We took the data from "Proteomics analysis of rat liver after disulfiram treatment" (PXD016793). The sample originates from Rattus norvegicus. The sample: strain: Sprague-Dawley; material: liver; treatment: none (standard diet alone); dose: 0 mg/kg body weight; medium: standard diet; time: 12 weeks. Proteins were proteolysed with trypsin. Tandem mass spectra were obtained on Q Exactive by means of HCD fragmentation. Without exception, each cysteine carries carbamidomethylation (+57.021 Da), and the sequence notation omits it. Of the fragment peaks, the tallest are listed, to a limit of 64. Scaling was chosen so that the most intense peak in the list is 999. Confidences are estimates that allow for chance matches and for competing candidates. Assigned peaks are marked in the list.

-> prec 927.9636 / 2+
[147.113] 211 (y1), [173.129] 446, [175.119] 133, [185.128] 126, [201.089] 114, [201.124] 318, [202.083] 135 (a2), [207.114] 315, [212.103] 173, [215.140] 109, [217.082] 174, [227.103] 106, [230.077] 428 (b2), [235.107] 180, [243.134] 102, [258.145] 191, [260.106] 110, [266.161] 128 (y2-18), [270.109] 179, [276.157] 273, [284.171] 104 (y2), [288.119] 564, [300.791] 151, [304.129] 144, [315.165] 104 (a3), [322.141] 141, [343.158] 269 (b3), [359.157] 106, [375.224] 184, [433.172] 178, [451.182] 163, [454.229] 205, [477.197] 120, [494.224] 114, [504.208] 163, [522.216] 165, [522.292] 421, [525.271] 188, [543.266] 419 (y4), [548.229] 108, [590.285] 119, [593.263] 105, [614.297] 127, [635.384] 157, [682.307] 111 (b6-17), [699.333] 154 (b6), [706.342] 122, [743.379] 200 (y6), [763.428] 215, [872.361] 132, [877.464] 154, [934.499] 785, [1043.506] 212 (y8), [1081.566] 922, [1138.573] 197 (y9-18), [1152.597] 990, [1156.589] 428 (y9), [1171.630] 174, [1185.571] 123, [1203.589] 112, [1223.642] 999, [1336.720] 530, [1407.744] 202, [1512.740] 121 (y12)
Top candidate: NDIENILNWSIMQHK
Estimated confidence: very high
PTMs: none
Elemental formula: C81H127N23O25S
Calculated monoisotopic mass: 1853.9094 Da
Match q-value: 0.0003
Source protein: Cytoplasmic aconitate hydratase (Aco1, Q63270)
Protein positions: 58-72
Observed mass: 1853.913 Da